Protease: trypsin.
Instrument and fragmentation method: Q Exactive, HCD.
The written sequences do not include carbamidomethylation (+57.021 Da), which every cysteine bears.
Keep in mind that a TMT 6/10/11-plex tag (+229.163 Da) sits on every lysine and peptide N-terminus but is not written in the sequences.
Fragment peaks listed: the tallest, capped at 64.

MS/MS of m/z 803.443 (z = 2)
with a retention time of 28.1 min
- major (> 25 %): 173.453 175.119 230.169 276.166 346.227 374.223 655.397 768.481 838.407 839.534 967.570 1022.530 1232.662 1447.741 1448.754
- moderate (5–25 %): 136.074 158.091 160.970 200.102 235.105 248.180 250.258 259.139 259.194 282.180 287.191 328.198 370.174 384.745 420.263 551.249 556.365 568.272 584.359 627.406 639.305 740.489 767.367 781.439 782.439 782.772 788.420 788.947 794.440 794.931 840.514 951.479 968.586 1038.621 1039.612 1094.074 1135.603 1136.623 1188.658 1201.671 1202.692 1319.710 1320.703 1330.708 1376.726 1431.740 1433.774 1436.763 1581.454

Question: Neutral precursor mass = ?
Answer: Applying (m/z − 1.00728) × 2 yields 1604.871 Da.

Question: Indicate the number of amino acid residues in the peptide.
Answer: Length: 13 residues.

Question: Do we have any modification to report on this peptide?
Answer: None.

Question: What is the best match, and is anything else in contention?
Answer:
1) GSPLALAQAYETR - 99%

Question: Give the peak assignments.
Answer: 175.12 is y1 | 276.17 is y2 | 568.27 is y4 | 639.31 is y5 | 767.37 is y6 | 838.41 is y7 | 951.48 is y8 | 1022.53 is y9 | 1135.60 is y10 | 1232.66 is y11 | 1319.71 is y12 | 287.19 is b1 | 374.22 is b2 | 584.36 is b4 | 655.40 is b5 | 768.48 is b6 | 839.53 is b7 | 967.57 is b8 | 1038.62 is b9 | 1201.67 is b10 | 1330.71 is b11 | 1431.74 is b12 | 158.09 is y1-NH3 | 259.14 is y2-NH3 | 551.25 is y4-NH3 | 259.19 is a1 | 346.23 is a2 | 556.37 is a4 | 740.49 is a6 | 794.44 is p-H2O^2 | 794.93 is p-NH3^2 | 200.10 is int AQ | 235.11 is int AY | 282.18 is int PLA | 136.07 is imm(Y) | 230.17 is intact tag | 1320.70 is y12 13C